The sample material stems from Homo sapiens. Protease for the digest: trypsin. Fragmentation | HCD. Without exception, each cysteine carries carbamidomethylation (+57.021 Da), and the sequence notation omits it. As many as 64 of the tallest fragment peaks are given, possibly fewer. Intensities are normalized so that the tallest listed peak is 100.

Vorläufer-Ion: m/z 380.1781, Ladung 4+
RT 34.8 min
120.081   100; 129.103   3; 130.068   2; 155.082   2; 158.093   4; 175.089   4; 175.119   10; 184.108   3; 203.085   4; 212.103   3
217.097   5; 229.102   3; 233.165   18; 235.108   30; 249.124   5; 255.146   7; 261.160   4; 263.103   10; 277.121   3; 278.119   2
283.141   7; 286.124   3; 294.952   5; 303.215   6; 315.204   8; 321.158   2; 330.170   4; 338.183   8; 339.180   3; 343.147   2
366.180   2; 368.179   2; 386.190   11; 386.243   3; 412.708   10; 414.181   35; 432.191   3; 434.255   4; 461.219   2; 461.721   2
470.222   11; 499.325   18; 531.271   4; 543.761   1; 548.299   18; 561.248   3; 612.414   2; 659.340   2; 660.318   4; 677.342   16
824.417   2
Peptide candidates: {"MAGTAFDFENMKR": "99%"}
Modifications: none
Calculated mass: 1516.6803 Da
Precursor mass error: +2.0 ppm
Explained intensity: 70%
Bonds covered: 9 of 12
Protein: Rab GDP dissociation inhibitor alpha (GDI1, P31150)
Protein positions: 424-436
Marked peaks:
* 120.081 = imm(F)
* 414.181 = b5-H2O
* 235.108 = int. FD-CO
* 548.299 = y4
* 677.342 = y5
* 470.222 = y7++
* 175.119 = y1
* 412.708 = y6++
* 263.103 = int. FD
* 303.215 = y2
* 249.124 = int. FE-CO
* 203.085 = b2
* 175.089 = a2
* 434.255 = y3
* 158.093 = y1-NH3
* 531.271 = y4-NH3
* 330.170 = y5-H2O++
* 660.318 = y5-NH3
* 561.248 = b6-H2O
* 432.191 = b5
* 277.121 = int. FE
* 343.147 = b4-H2O
* 824.417 = y6
* 461.721 = y7-H2O++ isotope
* 461.219 = y7-H2O++
* 543.761 = y8++